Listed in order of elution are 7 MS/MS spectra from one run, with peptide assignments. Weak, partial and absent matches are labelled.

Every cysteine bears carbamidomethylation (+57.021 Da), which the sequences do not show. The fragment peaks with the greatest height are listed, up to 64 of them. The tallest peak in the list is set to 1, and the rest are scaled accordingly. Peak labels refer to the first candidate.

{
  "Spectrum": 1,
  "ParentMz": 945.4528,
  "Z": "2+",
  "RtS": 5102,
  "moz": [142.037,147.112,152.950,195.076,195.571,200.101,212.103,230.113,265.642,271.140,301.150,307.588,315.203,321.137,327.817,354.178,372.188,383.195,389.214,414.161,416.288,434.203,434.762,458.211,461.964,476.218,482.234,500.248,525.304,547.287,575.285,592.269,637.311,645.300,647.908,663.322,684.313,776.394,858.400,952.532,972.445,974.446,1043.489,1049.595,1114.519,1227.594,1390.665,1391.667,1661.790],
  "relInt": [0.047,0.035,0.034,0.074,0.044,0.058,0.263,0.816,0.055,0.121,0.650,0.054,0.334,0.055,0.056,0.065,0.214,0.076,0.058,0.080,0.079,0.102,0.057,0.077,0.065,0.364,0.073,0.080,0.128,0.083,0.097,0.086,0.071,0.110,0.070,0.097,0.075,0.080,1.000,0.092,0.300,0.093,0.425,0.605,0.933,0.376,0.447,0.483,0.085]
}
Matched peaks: none made
Candidate sequences: not identified
Neutral mass: 1888.891 Da

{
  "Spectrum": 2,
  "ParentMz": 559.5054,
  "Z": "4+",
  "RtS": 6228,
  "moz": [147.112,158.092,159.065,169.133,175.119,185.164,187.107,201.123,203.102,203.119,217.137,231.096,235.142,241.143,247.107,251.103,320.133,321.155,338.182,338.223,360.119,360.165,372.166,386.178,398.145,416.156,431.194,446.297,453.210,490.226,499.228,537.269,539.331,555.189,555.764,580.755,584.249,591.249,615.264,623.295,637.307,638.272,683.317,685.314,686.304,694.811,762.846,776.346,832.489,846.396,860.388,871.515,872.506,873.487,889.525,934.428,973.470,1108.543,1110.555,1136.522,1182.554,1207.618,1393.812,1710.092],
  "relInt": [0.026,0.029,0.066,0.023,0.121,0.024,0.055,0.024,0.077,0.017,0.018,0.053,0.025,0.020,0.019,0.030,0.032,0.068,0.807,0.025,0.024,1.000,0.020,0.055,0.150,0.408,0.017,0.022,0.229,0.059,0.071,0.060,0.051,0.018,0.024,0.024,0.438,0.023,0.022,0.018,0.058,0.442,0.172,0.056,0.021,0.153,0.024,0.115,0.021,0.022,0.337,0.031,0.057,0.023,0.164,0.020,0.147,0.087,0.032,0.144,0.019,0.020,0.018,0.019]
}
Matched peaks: 175.119 (y1 +R), 338.182 (y2 +Y), 453.210 (y3 +D), 584.249 (y4 +M), 683.317 (y5 +V), 416.156 (b3 +DYH), 580.755 (b10^2+), 638.272 (b11^2+ +D), 694.811 (b12^2+ +I), 776.346 (b13^2+ +Y), 158.092 (y1-NH3), 321.155 (y2-NH3), 398.145 (b3-H2O), 686.304 (b12-NH3^2+), 251.103 (a2), 499.228 (internal YHPT)
Candidate sequences:
1. DYHPTAFGRDDIYVMDYR via the M+1 peak 0.99
Formula: C100H140N26O31S
Backbone bonds with an ion: 9 of 17
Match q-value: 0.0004
Taxon: Bdellovibrio bacteriovorus
Neutral mass: 2233.992 Da (M+1 peak)
Stretches of unproven order: D1-H3, P4-D10

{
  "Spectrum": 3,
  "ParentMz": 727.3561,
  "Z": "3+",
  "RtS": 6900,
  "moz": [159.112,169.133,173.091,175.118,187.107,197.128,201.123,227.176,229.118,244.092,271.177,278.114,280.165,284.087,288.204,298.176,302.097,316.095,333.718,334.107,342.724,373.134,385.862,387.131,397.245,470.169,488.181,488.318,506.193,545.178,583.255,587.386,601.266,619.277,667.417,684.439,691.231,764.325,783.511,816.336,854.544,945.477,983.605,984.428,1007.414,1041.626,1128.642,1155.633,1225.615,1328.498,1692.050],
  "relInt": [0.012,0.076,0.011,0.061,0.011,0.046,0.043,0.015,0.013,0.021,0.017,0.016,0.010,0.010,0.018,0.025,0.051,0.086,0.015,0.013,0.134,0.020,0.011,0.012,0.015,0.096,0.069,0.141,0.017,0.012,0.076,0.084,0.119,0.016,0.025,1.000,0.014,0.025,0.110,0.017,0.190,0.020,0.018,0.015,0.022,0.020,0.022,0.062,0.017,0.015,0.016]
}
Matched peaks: 175.118 (y1 +R), 288.204 (y2 +L), 488.318 (y4 +TV), 587.386 (y5 +V), 684.439 (y6 +P), 342.724 (y6^2+), 783.511 (y7 +V), 854.544 (y8 +A), 1155.633 (y11 +N(+0.98)GE), 334.107 (b3 +EGM(+15.99)), 506.193 (b5 +AT), 619.277 (b6 +I), 271.177 (y2-NH3), 667.417 (y6-NH3), 333.718 (y6-H2O^2+), 316.095 (b3-H2O), 387.131 (b4-H2O), 488.181 (b5-H2O), 601.266 (b6-H2O), 764.325 (b7-H2O), 1007.414 (b9-H2O), 169.133 (internal VP-CO), 173.091 (internal AT), 197.128 (internal VP), 201.123 (internal VT), 244.092 (internal NE), 278.114 (internal YN), 280.165 (internal PVT-H2O), 284.087 (internal EN(+0.98)G-H2O), 298.176 (internal PVT), 302.097 (internal EN(+0.98)G), 373.134 (internal N(+0.98)GEA), 397.245 (internal VPVT)
Candidate sequences:
1. EGM(+15.99)ATIYNEN(+0.98)GEAVPVTVLR 0.90
Formula: C93H150N24O34S
Backbone bonds with an ion: 11 of 19
Taxon: Bdellovibrio bacteriovorus
Neutral mass: 2179.046 Da
Stretches of unproven order: E1-M3, A4-T5, Y7-E9, N10-E12, T17-V18

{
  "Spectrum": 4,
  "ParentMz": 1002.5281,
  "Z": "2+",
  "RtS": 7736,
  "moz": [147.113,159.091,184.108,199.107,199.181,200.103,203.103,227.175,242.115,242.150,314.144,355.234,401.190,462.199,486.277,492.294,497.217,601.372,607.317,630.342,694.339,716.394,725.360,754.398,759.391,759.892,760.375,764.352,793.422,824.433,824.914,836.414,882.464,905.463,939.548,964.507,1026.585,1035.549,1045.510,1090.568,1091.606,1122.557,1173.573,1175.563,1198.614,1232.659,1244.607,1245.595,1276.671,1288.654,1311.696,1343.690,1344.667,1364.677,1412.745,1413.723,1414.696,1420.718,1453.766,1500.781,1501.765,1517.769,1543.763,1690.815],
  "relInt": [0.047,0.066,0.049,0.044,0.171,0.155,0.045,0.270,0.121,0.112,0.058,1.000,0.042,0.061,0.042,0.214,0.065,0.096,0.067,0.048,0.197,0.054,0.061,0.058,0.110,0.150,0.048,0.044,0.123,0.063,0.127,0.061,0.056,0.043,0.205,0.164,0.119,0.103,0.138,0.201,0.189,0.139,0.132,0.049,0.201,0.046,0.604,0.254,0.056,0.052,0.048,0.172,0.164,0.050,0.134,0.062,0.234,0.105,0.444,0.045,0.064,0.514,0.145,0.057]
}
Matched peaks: 147.113 (y1 +K), 607.317 (y5), 694.339 (y6 +S), 793.422 (y7 +V), 1090.568 (y10 +SPL), 1276.671 (y11 +W), 1420.718 (y13 +GS), 1517.769 (y14 +P), 759.391 (y14^2+), 824.914 (y15^2+ +M), 227.175 (b2 +LL), 355.234 (b3 +Q), 486.277 (b4 +M), 1543.763 (b14), 939.548 (y9-CH4SO), 1026.585 (y10-CH4SO), 1453.766 (y14-CH4SO), 199.181 (a2), 242.115 (internal PGS), 159.091 (immonium W), 759.892 (y14^2+ M+1)
Candidate sequences:
1. LLQMPGSWSPLVSM(+15.99)AIEK via the M+1 peak 0.90
Formula: C90H147N21O26S2
Backbone bonds with an ion: 11 of 17
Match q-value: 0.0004
Taxon: Bdellovibrio bacteriovorus
Neutral mass: 2003.042 Da (M+1 peak)
Stretches of unproven order: G6-S7, S9-L11, A15-E17

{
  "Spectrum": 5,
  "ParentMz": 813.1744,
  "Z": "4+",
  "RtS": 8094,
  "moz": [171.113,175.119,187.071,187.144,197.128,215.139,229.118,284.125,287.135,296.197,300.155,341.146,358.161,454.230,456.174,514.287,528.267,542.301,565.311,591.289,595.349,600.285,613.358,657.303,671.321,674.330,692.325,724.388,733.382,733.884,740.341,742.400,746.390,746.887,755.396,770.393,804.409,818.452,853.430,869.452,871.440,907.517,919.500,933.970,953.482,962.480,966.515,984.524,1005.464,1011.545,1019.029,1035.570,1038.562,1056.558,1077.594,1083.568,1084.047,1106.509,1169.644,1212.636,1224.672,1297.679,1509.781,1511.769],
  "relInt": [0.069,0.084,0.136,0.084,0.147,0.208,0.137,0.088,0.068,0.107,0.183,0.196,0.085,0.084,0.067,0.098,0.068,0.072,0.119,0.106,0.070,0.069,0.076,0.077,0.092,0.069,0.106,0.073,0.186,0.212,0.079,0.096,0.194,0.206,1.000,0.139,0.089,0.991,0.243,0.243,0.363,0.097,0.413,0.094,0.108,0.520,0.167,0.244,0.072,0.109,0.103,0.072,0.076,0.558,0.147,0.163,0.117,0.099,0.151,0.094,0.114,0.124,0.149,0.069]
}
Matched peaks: 175.119 (y1 +R), 565.311 (y4 +YVQ), 818.452 (y7 +PGV), 919.500 (y8 +T), 1056.558 (y9 +H), 1169.644 (y10 +I), 1509.781 (y13 +PDQ), 755.396 (y13^2+), 869.452 (y15^2+ +LD), 933.970 (y16^2+ +E), 962.480 (y17^2+ +G), 1019.029 (y18^2+ +I), 215.139 (b2 +IT), 514.287 (b5 +VAE), 613.358 (b6 +V), 742.400 (b7 +E), 871.440 (b8 +E), 984.524 (b9 +L), 1212.636 (b11 +VE), 746.390 (y13-H2O^2+), 746.887 (y13-NH3^2+), 953.482 (y17-H2O^2+), 197.128 (b2-H2O), 296.197 (b3-H2O), 595.349 (b6-H2O), 724.388 (b7-H2O), 853.430 (b8-H2O), 966.515 (b9-H2O), 187.144 (a2), 1083.568 (p^3+), 171.113 (internal VA), 187.071 (internal GE), 229.118 (internal EV), 300.155 (internal VAE), 341.146 (internal PDQ), 358.161 (internal EVE), 454.230 (internal PDQI), 456.174 (internal DPDQ), 591.289 (internal PDQIH)
Candidate sequences:
1. ITVAEVEELVEIGELDPDQIHTPGVYVQR via the M+1 peak 0.99
Formula: C144H230N36O49
Backbone bonds with an ion: 17 of 28
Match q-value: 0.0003
Neutral mass: 3248.668 Da (M+1 peak)
Stretches of unproven order: I1-T2, V3-E5, V10-E11, L15-D16, P17-Q19, P23-V25, Y26-Q28

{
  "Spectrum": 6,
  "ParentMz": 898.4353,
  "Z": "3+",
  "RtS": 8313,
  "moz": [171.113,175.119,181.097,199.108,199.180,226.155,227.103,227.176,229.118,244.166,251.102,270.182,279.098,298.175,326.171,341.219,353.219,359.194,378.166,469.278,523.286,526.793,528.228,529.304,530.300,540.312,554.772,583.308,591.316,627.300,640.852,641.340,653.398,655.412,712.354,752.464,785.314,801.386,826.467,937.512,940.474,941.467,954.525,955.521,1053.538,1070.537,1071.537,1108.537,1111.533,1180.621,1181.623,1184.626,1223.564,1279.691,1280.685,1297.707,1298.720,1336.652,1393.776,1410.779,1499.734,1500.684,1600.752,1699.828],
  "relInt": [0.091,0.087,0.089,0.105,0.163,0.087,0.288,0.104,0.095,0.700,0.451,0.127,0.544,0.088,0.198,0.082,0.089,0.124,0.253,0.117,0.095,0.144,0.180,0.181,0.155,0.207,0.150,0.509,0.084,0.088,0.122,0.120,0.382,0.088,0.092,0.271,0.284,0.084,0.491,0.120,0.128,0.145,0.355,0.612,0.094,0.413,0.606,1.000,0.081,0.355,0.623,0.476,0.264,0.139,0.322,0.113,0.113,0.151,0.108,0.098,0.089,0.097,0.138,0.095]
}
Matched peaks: 175.119 (y1 +R), 785.314 (y7), 1108.537 (y10 +PII), 554.772 (y10^2+), 1223.564 (y11 +D), 1336.652 (y12 +L), 1600.752 (y14 +TY), 1699.828 (y15 +V), 279.098 (b2 +DY), 378.166 (b3 +V), 251.102 (a2), 270.182 (internal GIV), 326.171 (internal LDP)
Candidate sequences:
1. DYVMNSIGIVTYLDPIIGHDEGDR via the M+1 peak 0.85
Formula: C118H182N30O40S
Backbone bonds with an ion: 9 of 23
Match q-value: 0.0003
Taxon: Bdellovibrio bacteriovorus
Neutral mass: 2692.284 Da (M+1 peak)
Stretches of unproven order: D1-Y2, M4-I9, T11-Y12, P15-I17, G18-D23

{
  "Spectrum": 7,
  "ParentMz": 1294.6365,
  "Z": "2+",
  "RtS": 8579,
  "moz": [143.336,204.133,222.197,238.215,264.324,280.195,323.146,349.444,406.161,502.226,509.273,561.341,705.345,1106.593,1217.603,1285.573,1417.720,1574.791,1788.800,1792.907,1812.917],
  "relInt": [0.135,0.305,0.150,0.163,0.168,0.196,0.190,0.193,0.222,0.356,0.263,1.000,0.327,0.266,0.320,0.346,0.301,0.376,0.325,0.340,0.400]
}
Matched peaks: 204.133 (y2 +GK), 705.345 (y7), 1217.603 (y12), 1417.720 (y14 +SL), 406.161 (b3 +FEE)
Candidate sequences:
1. FEEYAGVFAGVSLGLNLDSDAEVGK via the M+1 peak 0.60
Neutral mass: 2587.258 Da (M+1 peak)

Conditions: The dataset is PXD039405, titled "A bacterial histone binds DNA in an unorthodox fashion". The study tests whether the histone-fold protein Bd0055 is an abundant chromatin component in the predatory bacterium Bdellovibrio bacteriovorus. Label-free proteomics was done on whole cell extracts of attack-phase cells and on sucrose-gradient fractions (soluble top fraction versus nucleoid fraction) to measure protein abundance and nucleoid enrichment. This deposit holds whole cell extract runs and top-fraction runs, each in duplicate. Sample details: organism: Bdellovibrio bacteriovorus; material: cells; extract: whole cell extract; method: Q Exactive, HCD, 120 min gradient. Proteolysis: trypsin. Fragmentation was carried out by HCD.